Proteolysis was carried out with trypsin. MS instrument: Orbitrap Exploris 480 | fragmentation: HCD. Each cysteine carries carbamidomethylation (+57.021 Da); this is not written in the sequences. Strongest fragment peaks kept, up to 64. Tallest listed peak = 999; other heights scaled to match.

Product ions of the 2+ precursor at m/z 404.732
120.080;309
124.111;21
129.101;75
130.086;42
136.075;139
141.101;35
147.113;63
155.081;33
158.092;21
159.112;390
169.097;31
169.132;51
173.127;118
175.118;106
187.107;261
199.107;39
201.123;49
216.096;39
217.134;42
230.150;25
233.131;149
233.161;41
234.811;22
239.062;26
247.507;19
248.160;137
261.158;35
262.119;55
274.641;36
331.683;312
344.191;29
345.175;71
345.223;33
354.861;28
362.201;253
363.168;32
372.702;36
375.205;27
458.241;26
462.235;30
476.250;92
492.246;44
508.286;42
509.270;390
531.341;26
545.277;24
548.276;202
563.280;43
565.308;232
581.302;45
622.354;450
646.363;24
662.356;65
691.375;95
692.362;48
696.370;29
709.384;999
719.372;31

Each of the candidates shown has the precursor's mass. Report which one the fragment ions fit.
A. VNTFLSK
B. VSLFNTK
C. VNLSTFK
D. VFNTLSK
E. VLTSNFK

Select B (VSLFNTK). How many b and y ions does each candidate match? 4 for A, 8 for B, 3 for C, 4 for D and 3 for E.

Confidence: 99%
Annotated peaks:
immonium F: 120.080
y1-H2O: 129.101
y1-NH3: 130.086
y1: 147.113
a2: 159.112
b2-H2O: 169.097
int(SL-CO): 173.127
b2: 187.107
int(SL): 201.123
int(NT): 216.096
y2-H2O: 230.150
y2: 248.160
int(LF): 261.158
int(FN): 262.119
y3-H2O: 344.191
y3-NH3: 345.175
y3: 362.201
int(FNT): 363.168
int(SLFN): 462.235
int(LFNT): 476.250
y4-NH3: 492.246
y4: 509.270
y5: 622.354
b6: 662.356
y6-H2O: 691.375
y6-NH3: 692.362
y6: 709.384